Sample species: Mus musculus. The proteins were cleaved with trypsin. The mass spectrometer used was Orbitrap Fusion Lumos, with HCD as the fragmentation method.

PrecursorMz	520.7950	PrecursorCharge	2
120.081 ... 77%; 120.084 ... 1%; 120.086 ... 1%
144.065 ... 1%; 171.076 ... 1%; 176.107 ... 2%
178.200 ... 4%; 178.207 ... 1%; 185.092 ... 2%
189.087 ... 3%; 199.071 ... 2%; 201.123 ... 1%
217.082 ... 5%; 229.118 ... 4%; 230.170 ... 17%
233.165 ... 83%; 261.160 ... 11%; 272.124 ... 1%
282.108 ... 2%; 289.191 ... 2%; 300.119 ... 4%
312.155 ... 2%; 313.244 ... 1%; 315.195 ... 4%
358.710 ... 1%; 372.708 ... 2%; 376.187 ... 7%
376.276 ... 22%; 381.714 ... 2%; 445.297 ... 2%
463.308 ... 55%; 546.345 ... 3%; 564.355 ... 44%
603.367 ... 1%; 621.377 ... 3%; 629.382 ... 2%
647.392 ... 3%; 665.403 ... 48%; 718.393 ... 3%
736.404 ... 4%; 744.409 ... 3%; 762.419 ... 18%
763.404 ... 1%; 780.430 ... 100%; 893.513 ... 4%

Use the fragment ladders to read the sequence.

Precursor (2+) at m/z 520.7950: neutral mass 1039.575 Da.

y ladder from the C-terminus, baseline water + proton = 19.018:
y1 376.276: +357.258 = K(+229.16)
y2 463.308: +87.032 = S
y3 564.355: +101.047 = T
y4 665.403: +101.048 = T
y5 780.430: +115.027 = D
y6 893.513: +113.083 = L/I
From the last y ion up to MH+: 147.07 = F

b ladder, read from the N-terminal end, beginning with a proton (1.007):
b2 261.160: +260.153 = possibly F + L/I
b3 376.187: +115.027 = D

The matched peptide is FIDTTSK[TMT6plex], calculated mass 1039.575 Da. Caveat: nothing in these steps tells L from I.

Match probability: 0.99
Ions assigned: 376.28 y_1+ | 463.31 y_2+ | 564.36 y_3+ | 665.40 y_4+ | 780.43 y_5+ | 893.51 y_6+ | 261.16 b_2+ | 376.19 b_3+ | 445.30 y_2-H2O+ | 546.35 y_3-H2O+ | 647.39 y_4-H2O+ | 762.42 y_5-H2O+ | 763.40 y_5-NH3+ | 381.71 y_5-H2O++ | 233.17 a_2+ | 171.08 int. TS-H2O | 189.09 int. TS | 199.07 int. DT-H2O | 201.12 int. ID-CO | 217.08 int. DT | 229.12 int. ID | 120.08 immonium F | 230.17 whole tag